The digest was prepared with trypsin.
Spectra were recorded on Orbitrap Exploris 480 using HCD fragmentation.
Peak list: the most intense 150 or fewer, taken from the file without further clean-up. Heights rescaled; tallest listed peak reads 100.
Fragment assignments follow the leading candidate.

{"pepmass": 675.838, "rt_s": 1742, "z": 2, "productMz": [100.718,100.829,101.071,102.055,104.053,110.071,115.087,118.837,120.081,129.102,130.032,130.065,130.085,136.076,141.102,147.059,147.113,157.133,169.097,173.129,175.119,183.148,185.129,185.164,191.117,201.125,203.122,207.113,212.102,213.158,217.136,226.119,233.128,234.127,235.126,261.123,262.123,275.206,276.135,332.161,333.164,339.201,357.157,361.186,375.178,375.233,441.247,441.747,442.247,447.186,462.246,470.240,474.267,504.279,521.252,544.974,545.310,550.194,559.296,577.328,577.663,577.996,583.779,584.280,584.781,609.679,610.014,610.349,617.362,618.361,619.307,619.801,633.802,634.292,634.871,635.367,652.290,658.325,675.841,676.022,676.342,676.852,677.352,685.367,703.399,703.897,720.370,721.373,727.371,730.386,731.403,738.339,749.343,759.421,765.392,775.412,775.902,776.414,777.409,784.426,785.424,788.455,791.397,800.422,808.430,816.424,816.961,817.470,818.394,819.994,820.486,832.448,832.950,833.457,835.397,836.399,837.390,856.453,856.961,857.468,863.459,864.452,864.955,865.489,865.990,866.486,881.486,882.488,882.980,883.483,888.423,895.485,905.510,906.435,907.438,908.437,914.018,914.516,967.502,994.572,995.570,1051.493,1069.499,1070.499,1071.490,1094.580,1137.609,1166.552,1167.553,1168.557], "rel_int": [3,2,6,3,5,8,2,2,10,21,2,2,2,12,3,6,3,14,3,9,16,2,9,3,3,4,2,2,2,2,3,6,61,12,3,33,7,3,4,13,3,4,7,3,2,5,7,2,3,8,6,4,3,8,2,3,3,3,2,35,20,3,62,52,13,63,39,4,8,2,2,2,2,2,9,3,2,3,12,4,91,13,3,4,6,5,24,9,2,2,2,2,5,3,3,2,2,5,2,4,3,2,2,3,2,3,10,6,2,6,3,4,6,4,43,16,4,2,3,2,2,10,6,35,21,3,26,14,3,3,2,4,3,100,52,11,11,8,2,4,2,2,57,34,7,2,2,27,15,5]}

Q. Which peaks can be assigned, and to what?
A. y_1 175.119 | y_3 375.233 | y_4 504.279 | y_5 617.362 | y_6 720.370 | y_7 835.397 | y_8 906.435 | y_9 1069.499 | y_10 1166.552 | y_10++ 583.779 | b_2 185.129 | y_8-H2O 888.423 | y_9-H2O 1051.493 | a_2 157.133 | prec++ 675.841 | APY internal 332.161 | PYAD internal 447.186 | PYADC internal 550.194 | immonium E 102.055 | immonium Y 136.076 | APY internal 13C 333.164 | y_10++ 13C 584.280 | y_10++ 13C2 584.781 | y_5 13C 618.361 | y_6 13C 721.373 | y_7 13C 836.399 | y_8 13C 907.438 | y_8 13C2 908.437 | y_9 13C 1070.499 | y_10 13C 1167.553 | y_10 13C2 1168.557

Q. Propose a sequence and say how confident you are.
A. LAPYADCIETVR (99%)

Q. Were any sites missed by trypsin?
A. Zero.